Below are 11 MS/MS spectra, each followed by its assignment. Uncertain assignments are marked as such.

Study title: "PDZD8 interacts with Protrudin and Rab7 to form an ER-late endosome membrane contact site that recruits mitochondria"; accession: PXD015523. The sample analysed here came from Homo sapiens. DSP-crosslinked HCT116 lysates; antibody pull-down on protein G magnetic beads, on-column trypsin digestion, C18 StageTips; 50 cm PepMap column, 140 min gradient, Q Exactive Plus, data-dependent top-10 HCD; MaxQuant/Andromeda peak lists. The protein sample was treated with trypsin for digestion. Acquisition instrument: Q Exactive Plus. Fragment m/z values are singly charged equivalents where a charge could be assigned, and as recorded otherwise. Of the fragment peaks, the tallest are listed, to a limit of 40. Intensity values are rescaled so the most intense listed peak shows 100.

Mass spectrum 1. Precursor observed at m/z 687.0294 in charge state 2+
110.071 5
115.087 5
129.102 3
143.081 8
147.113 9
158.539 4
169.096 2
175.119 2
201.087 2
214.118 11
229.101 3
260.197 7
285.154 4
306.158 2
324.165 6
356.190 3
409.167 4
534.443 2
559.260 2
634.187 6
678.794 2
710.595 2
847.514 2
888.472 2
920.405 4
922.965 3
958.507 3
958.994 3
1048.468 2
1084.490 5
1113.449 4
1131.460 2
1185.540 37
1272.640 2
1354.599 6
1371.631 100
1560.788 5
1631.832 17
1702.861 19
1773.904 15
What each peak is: -
Proposed sequence: not identified
Precursor neutral mass: 1372.044 Da

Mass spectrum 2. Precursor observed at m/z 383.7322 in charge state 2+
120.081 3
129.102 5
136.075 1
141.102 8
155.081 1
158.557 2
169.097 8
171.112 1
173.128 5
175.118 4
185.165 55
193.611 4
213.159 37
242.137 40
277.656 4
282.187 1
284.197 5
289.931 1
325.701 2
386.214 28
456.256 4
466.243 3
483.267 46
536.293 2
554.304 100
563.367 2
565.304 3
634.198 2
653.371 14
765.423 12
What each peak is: y1+ (175.12); y4+ (386.21); y4++ (193.61); y5+ (483.27); y5++ (242.14); y6+ (554.30); y6++ (277.66); y7+ (653.37); b2+ (213.16); b3+ (284.20); y5-NH3+ (466.24); a2+ (185.17); internal AP-CO (141.10); internal PG (155.08); internal AP (169.10); internal VA (171.11)
Proposed sequence: IVAPPGGR (90%)
Molecular formula: C34H59N11O9
Monoisotopic mass: 765.4497 Da
Precursor mass error: +0.2 ppm
Share of listed intensity explained: 89%
Bond coverage: 5 of 7
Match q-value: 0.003
Precursor neutral mass: 765.450 Da

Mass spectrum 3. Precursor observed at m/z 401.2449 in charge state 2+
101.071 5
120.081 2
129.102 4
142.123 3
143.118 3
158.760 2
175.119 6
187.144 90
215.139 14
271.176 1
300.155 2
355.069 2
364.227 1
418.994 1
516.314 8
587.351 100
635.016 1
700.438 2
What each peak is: y1+ (175.12); y4+ (516.31); y5+ (587.35); y6+ (700.44); b2+ (215.14); y2-NH3+ (271.18); a2+ (187.14); internal IAD (300.16)
Proposed sequence: TIADIIR (75%) / another sequence or form (25%)
Precursor neutral mass: 800.475 Da

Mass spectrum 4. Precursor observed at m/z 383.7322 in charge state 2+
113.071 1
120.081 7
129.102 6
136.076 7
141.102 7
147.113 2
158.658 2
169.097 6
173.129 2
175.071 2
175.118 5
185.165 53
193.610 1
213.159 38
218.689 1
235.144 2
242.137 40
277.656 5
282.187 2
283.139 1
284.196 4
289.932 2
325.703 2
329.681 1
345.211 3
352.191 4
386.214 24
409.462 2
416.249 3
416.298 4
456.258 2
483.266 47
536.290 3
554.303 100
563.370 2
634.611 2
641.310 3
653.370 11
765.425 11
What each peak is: y1+ (175.12); y4+ (386.21); y4++ (193.61); y5+ (483.27); y5++ (242.14); y6+ (554.30); y6++ (277.66); y7+ (653.37); b2+ (213.16); b3+ (284.20); a2+ (185.17); internal AP-CO (141.10); internal AP (169.10)
Proposed sequence: IVAPPGGR (85%) / another sequence or form (15%)
Molecular formula: C34H59N11O9
Monoisotopic mass: 765.4497 Da
Precursor mass error: +0.2 ppm
Share of listed intensity explained: 81%
Bond coverage: 5 of 7
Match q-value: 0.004
Precursor neutral mass: 765.450 Da

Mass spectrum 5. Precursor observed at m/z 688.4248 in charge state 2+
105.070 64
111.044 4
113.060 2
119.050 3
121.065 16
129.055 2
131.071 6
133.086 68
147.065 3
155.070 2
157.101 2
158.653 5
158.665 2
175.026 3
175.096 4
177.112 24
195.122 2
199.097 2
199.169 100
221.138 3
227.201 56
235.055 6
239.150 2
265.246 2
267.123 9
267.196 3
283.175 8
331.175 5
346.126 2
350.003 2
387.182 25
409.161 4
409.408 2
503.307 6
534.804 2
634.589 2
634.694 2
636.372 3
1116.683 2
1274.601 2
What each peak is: -
Proposed sequence: unidentified
Precursor neutral mass: 1374.835 Da

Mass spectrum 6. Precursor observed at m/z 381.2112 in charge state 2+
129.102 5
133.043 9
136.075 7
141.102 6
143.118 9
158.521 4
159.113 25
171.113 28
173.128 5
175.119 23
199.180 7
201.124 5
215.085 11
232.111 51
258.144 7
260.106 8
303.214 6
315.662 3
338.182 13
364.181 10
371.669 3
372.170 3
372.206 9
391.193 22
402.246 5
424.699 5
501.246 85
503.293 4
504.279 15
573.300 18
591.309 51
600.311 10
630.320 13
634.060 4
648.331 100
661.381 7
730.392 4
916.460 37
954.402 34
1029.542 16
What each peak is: y1+ (175.12); y3+ (391.19); y4+ (504.28); y5+ (591.31); y6+ (648.33); b2+ (171.11); b3+ (258.14); y5-H2O+ (573.30); y6-H2O+ (630.32); y6-H2O++ (315.66); a2+ (143.12); parent-H2O++ (372.21); internal SL-CO (173.13); internal SL (201.12)
Proposed sequence: LGSLSER (85%) / another sequence or form (15%)
Molecular formula: C31H56N10O12
Monoisotopic mass: 760.4079 Da
Precursor mass error: -0.1 ppm
Share of listed intensity explained: 45%
Bond coverage: 5 of 6
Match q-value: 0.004
Precursor neutral mass: 760.408 Da

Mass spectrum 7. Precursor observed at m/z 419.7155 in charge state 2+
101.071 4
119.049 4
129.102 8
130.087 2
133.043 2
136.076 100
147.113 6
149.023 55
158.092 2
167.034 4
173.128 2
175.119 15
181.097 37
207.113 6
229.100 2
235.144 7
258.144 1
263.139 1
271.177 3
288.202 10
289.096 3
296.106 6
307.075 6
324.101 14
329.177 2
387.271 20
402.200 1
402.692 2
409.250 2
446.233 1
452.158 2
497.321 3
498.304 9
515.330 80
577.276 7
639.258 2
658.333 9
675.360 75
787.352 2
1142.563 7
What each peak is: -
Proposed sequence: no confident match
Precursor neutral mass: 837.416 Da

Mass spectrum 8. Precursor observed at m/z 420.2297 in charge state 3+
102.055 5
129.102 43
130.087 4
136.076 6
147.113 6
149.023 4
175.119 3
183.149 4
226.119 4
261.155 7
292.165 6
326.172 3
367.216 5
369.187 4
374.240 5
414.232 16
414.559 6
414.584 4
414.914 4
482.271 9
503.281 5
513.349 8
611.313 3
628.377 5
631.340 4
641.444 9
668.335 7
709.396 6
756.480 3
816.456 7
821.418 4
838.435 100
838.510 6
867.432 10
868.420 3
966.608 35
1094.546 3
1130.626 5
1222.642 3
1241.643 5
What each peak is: y1+ (147.11); y2+ (261.16); y3+ (374.24); y4+ (503.28); y6+ (631.34); y1-H2O+ (129.10); y1-NH3+ (130.09); b3-NH3+ (369.19); b4-NH3+ (482.27); b5-NH3+ (611.31); b6-NH3+ (668.34); b8-H2O+ (867.43); b8-NH3+ (868.42); imm. E (102.06)
Proposed sequence: QTRLEGAEINK (99%)
Molecular formula: C52H91N17O19
Monoisotopic mass: 1257.6677 Da
Precursor mass error: -0.4 ppm
Share of listed intensity explained: 31%
Bond coverage: 5 of 10
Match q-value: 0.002
Precursor neutral mass: 1257.667 Da

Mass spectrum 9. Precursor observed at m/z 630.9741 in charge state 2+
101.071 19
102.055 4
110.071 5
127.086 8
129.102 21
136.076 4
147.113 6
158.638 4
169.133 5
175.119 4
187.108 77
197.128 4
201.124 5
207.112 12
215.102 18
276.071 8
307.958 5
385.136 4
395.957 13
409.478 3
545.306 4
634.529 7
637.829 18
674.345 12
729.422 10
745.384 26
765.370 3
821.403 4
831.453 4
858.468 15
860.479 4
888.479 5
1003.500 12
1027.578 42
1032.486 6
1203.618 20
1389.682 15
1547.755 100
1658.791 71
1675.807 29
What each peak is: -
Proposed sequence: unknown
Precursor neutral mass: 1259.934 Da

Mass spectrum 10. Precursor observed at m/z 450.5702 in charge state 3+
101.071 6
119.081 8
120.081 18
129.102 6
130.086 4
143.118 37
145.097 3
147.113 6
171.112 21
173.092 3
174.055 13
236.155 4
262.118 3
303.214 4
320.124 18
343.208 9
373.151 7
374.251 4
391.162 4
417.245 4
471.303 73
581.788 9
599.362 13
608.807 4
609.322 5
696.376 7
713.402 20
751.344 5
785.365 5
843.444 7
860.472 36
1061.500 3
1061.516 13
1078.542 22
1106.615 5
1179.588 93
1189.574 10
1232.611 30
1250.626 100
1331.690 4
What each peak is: -
Proposed sequence: no reliable match
Precursor neutral mass: 1348.689 Da

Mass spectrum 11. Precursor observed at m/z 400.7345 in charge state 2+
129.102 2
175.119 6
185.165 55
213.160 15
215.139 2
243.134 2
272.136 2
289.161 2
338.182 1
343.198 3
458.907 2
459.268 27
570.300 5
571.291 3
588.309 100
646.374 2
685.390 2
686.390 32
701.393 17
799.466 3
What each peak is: y1+ (175.12); y2+ (289.16); y4+ (459.27); y5+ (588.31); y6+ (701.39); b2+ (213.16); y2-NH3+ (272.14); y5-H2O+ (570.30); a2+ (185.17); internal IE-CO (215.14); internal IE (243.13)
Proposed sequence: VIEGINR (95%)
Molecular formula: C34H61N11O11
Monoisotopic mass: 799.4552 Da
Precursor mass error: -0.9 ppm
Share of listed intensity explained: 82%
Bond coverage: 5 of 6
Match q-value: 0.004
Precursor neutral mass: 799.454 Da